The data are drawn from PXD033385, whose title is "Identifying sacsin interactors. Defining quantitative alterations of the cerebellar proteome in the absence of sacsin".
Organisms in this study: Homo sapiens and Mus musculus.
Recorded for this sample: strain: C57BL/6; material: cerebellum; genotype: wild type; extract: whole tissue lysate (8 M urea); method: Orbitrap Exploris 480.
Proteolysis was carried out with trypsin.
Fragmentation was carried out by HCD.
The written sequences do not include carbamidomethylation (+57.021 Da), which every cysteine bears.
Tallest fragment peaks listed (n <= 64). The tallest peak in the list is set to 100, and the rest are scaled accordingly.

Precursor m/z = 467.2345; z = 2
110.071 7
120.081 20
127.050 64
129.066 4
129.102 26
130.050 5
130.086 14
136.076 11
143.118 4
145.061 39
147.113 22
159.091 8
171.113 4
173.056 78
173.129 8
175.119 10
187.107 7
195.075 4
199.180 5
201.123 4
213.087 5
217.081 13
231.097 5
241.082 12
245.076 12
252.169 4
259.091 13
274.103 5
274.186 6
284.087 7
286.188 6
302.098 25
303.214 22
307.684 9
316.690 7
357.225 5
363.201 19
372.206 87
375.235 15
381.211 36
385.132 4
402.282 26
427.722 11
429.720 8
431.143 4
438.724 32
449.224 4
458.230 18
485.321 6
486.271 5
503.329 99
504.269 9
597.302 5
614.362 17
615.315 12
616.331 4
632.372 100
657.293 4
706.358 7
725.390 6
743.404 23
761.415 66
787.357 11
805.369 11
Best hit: GDEETVRK - 0.99
Mods: none | Precursor error: -2.0 ppm | Matched intensity: 76% | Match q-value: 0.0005 | Cleavage: one end was not made by the enzyme
Labelled peaks: 129.102: y1-H2O, 130.086: y1-NH3, 145.061: a2, 147.113: y1, 173.056: b2, 173.129: TV-CO internal, 201.123: TV internal, 213.087: ET-H2O internal, 217.081: DE-CO internal, 231.097: ET internal, 241.082: EE-H2O internal, 245.076: DE internal, 252.169: y4++, 259.091: EE internal, 274.103: a3, 284.087: b3-H2O, 286.188: y2-NH3, 302.098: b3, 303.214: y2, 307.684: y5-H2O++, 316.690: y5++, 357.225: TVR internal, 372.206: y6-H2O++, 381.211: y6++, 402.282: y3, 429.720: y7-H2O++, 431.143: b4, 438.724: y7++, 458.230: p-H2O++, 485.321: y4-H2O, 503.329: y4, 614.362: y5-H2O, 632.372: y5, 743.404: y6-H2O, 761.415: y6, 787.357: b7